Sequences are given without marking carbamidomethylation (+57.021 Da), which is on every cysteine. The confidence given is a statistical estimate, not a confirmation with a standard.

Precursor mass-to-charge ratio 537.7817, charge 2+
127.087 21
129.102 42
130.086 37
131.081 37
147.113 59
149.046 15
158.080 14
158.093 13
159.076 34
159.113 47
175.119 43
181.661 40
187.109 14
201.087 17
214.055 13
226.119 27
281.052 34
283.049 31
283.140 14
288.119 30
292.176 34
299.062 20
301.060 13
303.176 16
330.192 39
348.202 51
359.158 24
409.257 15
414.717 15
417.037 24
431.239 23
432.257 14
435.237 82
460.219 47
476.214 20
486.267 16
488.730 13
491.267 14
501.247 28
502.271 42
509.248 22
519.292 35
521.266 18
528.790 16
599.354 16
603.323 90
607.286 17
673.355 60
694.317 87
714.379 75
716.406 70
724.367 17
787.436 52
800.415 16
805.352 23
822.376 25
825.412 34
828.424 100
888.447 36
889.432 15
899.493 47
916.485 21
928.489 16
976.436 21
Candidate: SAEALTAQAGR
Conf.: 99%
Competing matches: -
Modifications: none; Chemical formula: C43H75N15O17; Taxon: Mycobacterium tuberculosis; Measured neutral mass: 1073.549 Da; Residues the ladder does not order: S1-A2, A9-G10
Fragment assignments: 131.08 is a2, 158.09 is y1-NH3, 159.08 is b2, 175.12 is y1, 288.12 is b3, 303.18 is y3, 359.16 is b4, 431.24 is y4, 502.27 is y5, 603.32 is y6, 716.41 is y7, 787.44 is y8, 825.41 is b9-H2O, 916.49 is y9
Apparently also in the isolation window: VGPQSGDPYR (2+), giving 435.24 is y3, 607.29 is y5, 694.32 is y6, 822.38 is y7

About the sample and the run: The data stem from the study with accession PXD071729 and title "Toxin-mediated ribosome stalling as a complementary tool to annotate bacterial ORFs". Sample: Mycobacterium tuberculosis H37Rv. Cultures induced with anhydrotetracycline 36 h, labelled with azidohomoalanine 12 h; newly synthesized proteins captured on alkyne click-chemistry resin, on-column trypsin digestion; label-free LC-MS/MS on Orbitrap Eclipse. Proteolysis was carried out with trypsin. The instrument was Orbitrap Eclipse.